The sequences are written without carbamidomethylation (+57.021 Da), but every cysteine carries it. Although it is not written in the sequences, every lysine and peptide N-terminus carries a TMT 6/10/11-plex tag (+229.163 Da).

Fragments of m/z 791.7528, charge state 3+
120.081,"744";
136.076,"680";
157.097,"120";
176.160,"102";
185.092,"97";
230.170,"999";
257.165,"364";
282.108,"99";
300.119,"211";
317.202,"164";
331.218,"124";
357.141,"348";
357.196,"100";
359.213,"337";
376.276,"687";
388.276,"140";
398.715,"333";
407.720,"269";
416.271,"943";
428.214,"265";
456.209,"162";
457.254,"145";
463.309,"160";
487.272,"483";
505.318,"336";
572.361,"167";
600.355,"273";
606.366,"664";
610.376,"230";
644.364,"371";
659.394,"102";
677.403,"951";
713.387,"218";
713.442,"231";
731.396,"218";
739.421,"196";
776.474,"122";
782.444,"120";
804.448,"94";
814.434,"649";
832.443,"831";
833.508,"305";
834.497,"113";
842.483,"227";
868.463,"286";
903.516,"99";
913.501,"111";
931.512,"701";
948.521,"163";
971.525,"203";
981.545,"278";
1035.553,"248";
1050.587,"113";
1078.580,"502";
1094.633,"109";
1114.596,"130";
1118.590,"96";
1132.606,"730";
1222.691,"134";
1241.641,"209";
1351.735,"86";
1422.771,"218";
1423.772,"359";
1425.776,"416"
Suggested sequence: SVPMSTVFYPSDGVATEK
Confidence: 0.99
Bond coverage: 15 of 17; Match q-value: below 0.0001; From protein: Transketolase (Tkt, P50137); Location: 439-456; Order not fixed by the main ion series: P3-M4, D12-G13
Assigned peaks: 376.276 [y1], 505.318 [y2], 606.366 [y3], 677.403 [y4], 776.474 [y5], 948.521 [y7], 1035.553 [y8], 1132.606 [y9], 317.202 [b1], 416.271 [b2], 644.364 [b4], 731.396 [b5], 832.443 [b6], 931.512 [b7], 1078.580 [b8], 1241.641 [b9], 659.394 [y4-H2O], 1114.596 [y9-H2O], 713.387 [b5-H2O], 814.434 [b6-H2O], 913.501 [b7-H2O], 388.276 [a2], 804.448 [a6], 903.516 [a7], 1050.587 [a8], 157.097 [int. GV], 185.092 [int. PS], 282.108 [int. PSD-H2O], 300.119 [int. PSD], 357.141 [int. PSDG], 456.209 [int. PSDGV], 120.081 [imm F], 136.076 [imm Y], 230.170 [cleaved tag]

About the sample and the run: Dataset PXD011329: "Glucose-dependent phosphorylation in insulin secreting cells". The material is from Rattus norvegicus. Experimental condition: strain: INS-1E; material: cell lysate; medium: Krebs-Ringer bicarbonate HEPES buffer; multiplexed conditions: high glucose 16.7 mM and low glucose 2.5 mM at 5, 30 and 60 min. Digestion protease: trypsin. Mass spectrometer used: LTQ Orbitrap Elite.